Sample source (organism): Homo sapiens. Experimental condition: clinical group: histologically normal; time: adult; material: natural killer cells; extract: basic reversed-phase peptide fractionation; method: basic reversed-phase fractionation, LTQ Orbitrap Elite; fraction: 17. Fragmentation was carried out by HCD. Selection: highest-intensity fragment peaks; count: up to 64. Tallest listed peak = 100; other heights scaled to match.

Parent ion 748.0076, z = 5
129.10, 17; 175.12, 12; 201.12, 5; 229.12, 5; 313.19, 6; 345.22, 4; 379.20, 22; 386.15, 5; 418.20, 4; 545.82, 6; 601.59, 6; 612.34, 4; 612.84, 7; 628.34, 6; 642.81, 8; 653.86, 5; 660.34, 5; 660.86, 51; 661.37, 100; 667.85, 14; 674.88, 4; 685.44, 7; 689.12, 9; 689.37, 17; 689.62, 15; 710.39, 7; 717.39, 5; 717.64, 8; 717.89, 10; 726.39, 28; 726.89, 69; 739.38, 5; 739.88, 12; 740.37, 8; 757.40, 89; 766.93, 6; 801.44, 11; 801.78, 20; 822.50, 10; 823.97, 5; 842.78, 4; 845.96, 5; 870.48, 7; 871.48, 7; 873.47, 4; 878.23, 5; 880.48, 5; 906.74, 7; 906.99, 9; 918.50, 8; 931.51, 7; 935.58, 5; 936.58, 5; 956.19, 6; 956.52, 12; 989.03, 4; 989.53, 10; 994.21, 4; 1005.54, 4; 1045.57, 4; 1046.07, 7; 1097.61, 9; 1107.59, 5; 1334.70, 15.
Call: LDKIRYESLTDPSKLDSGKELHINLIPNKQDR
Estimated probability: 90%
Molecular formula: C163H271N47O53
Explained intensity: 38%
Backbone bonds with an ion: 14 of 31
Source protein: Heat shock protein HSP 90-alpha (HSP90AA1, P07900)
Taxon: Homo sapiens
Fragment assignments: 757.40 -> y6, 379.20 -> y6^2, 801.78 -> y21^3 isotope, 1334.70 -> b11, 667.85 -> b11^2, 956.52 -> b25^3 isotope, 175.12 -> y1, 801.44 -> y21^3, 1097.61 -> y9, 740.37 -> y6-NH3, 871.48 -> b15-H2O^2, 1046.07 -> y18^2 isotope, 870.48 -> y7, 931.51 -> y16^2, 956.19 -> b25^3, 313.19 -> PSK internal, 229.12 -> b2, 880.48 -> b15^2, 660.34 -> y5, 201.12 -> a2, 873.47 -> y23^3, 1045.57 -> y18^2, 1005.54 -> b8, 418.20 -> y3, 842.78 -> b22^3, 989.03 -> y17^2